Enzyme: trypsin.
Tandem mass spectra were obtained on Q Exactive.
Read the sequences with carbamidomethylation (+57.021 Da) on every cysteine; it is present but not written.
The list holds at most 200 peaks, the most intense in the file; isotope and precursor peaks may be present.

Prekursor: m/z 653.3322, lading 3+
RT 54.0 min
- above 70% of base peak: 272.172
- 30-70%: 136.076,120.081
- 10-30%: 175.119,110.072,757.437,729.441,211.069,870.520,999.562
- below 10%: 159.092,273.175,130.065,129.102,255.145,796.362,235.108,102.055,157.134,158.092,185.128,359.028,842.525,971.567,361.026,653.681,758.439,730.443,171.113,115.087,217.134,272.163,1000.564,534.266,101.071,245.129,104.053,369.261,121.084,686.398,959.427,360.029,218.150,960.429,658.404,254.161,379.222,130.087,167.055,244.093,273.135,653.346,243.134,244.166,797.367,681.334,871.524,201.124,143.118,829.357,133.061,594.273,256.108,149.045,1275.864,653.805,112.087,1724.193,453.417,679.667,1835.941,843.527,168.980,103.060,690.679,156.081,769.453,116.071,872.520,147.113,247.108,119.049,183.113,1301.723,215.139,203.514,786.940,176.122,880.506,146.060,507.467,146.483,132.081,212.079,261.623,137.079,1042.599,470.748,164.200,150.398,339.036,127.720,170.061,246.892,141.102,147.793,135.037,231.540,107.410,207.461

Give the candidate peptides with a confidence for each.
IVRPGYAIEYDFFDPR [99%]

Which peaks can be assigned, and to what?
  272.172 y2
  136.076 Imm-Y
  120.081 Imm-F
  175.119 y1
  757.437 b7
  729.441 a7
  870.520 b8
  999.562 b9
  273.175 y2 isotope
  255.145 y2-NH3
  796.362 y6
  235.108 int(YA)
  102.055 Imm-E
  157.134 int(AI-CO)
  158.092 y1-NH3
  185.128 int(AI)
  842.525 a8
  971.567 a9
  758.439 b7 isotope
  730.443 a7 isotope
  1000.564 b9 isotope
  534.266 y4
  369.261 b3
  121.084 Imm-F isotope
  686.398 b6
  959.427 y7
  960.429 y7 isotope
  658.404 a6
  254.161 y2-H2O
  379.222 b7++
  243.134 int(IE)
  797.367 y6 isotope
  681.334 y5
  871.524 b8 isotope
  112.087 Imm-R-NH3
  843.527 a8 isotope
  872.520 b8 2nd isotope
  215.139 int(IE-CO)
  176.122 y1 isotope
  137.079 Imm-Y isotope

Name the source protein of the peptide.
tRNA uridine 5-carboxymethylaminomethyl modification enzyme MnmG (mnmG, Q8XAY0), residues 336 to 351.

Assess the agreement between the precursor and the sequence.
Calculation gives m/z 653.3317, hence an error of +0.7 ppm.

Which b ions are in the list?
b3, b6, b7, b8 and b9.